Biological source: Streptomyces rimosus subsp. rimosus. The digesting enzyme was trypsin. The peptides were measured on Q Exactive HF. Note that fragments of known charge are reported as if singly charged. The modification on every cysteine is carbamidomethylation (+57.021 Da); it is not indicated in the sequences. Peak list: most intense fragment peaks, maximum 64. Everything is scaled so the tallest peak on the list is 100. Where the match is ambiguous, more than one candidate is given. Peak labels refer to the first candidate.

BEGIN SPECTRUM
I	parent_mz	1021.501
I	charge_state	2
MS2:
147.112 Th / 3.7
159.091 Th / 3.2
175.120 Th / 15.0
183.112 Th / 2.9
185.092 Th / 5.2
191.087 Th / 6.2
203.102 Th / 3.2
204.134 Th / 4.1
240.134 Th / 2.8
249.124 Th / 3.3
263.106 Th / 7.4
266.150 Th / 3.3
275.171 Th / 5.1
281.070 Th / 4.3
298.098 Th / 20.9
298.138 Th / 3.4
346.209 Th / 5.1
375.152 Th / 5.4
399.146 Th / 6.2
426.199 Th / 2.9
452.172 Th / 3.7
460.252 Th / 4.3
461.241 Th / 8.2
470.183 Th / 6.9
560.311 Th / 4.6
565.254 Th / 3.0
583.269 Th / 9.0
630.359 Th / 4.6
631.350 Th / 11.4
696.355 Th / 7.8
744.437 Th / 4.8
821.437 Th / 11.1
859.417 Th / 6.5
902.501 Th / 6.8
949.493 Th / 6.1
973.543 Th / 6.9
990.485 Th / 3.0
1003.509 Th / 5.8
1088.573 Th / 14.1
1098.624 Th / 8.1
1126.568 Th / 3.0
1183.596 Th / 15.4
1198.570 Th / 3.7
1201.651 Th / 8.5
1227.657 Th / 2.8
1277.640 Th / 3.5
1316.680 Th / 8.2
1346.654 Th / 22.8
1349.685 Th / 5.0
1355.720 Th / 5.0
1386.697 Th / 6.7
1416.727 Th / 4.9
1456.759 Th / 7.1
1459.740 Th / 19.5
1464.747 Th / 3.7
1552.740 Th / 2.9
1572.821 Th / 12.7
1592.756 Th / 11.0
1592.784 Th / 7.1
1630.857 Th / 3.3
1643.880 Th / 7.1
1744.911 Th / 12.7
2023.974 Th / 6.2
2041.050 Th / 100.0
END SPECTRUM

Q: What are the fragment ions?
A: y1 +R = 175.120 | y6 = 821.437 | y7 +Q = 949.493 | y9 +YA = 1183.596 | y10 +Y = 1346.654 | y11 +L = 1459.740 | y12 +L = 1572.821 | y13 +A = 1643.880 | y14 +T = 1744.911 | b2 +CH = 298.098 | b3 +T = 399.146 | b4 +A = 470.183 | b5 +L = 583.269 | b6 +L = 696.355 | b7 +Y = 859.417 | y8-NH3 = 1003.509 | b4-H2O = 452.172 | b5-H2O = 565.254 | imm. W = 159.091

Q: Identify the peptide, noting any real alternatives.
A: CHTALLYYAQPSWYIR 0.99